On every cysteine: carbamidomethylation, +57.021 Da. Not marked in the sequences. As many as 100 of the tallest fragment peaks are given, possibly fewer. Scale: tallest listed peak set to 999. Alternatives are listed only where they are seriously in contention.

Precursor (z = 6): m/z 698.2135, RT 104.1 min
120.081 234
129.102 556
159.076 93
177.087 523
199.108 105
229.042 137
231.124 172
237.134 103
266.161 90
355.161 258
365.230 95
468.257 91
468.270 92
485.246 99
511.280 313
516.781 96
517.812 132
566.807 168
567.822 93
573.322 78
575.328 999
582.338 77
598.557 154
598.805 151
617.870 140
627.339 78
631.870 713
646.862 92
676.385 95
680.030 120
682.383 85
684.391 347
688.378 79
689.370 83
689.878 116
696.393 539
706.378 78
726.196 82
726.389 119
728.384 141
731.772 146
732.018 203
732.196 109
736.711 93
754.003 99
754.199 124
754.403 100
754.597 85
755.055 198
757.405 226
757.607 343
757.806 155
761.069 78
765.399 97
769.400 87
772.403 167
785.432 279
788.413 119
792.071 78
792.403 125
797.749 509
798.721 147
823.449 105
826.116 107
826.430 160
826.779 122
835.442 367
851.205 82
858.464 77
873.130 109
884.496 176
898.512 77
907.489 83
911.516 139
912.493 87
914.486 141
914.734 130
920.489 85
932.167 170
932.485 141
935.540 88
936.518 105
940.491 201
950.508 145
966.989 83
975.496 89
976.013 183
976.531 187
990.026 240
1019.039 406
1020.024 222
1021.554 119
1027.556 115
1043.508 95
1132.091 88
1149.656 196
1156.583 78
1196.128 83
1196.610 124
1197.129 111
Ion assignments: {"y2+": 177.087, "y7+": 757.405, "b2+": 266.161, "b3+": 365.230, "b9++": 517.812, "b10+": 1149.656, "b10++": 575.328, "b11++": 631.870, "b12++": 696.393, "y2-H2O+": 159.076, "b10-NH3++": 566.807, "b17-NH3++": 950.508, "PEQ internal": 355.161, "immonium F": 120.081}
Interpretation: KHVPRAVFVDLEPTVIDEIRNGPYRQLFHPEQLITG
Confidence in the match: probable
Precursor error: +1.0 ppm | Bonds covered: 8 of 35 | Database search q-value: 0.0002 | Source protein: Tubulin alpha-4A chain (TUBA4A, P68366) | Residues: 60-95 | Order taken from the database: K1-H2, P4-V9, P13-H29, P30-I34, T35-G36

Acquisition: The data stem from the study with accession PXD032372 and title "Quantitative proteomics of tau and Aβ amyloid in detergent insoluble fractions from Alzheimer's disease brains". The sample was obtained from Homo sapiens. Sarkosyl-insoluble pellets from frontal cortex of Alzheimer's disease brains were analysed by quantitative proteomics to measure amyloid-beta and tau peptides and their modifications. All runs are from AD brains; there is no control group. Digestion enzyme: Lys-N. Acquisition details: instrument Orbitrap Eclipse, fragmentation HCD.